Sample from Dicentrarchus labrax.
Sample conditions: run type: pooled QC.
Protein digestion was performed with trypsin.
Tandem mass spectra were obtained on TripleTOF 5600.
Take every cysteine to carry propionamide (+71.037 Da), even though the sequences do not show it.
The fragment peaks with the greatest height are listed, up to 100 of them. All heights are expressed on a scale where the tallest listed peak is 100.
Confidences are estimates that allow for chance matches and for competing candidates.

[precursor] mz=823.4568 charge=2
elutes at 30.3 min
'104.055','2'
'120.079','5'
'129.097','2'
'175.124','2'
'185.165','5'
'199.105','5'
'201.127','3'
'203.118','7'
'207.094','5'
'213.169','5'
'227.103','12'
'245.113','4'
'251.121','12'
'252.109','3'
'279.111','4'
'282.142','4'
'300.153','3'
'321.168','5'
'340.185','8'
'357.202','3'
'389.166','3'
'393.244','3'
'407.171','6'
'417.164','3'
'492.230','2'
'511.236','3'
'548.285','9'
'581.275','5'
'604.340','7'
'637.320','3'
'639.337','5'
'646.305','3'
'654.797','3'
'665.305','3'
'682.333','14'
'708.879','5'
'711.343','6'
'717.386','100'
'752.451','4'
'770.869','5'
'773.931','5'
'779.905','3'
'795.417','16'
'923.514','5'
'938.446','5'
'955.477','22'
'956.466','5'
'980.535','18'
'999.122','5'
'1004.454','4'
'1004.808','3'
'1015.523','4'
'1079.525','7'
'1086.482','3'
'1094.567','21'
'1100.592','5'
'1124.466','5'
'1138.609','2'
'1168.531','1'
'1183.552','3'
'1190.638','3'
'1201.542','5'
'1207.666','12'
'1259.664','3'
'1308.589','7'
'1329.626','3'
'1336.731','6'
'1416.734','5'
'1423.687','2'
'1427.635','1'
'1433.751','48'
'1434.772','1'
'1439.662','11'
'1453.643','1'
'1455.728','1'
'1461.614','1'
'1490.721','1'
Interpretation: VIPELNGKLTGMAFR
Est. probability: 0.99
Also possible: none found
Mods: none
Cleavages seen: 10 of 14
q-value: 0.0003
Marked peaks: 104.06: Imm-M, 120.08: Imm-F, 185.17: a2, 227.10: internal PE, 340.19: internal IPE, 581.28: y5, 604.34: y11²⁺, 665.31: y6-NH3, 682.33: y6, 708.88: y13-NH3²⁺, 717.39: y13²⁺, 773.93: y14²⁺, 795.42: y7, 923.51: y8, 980.54: y9, 1094.57: y10, 1190.64: y11-NH3, 1207.67: y11, 1336.73: y12, 1416.73: y13-NH3, 1433.75: y13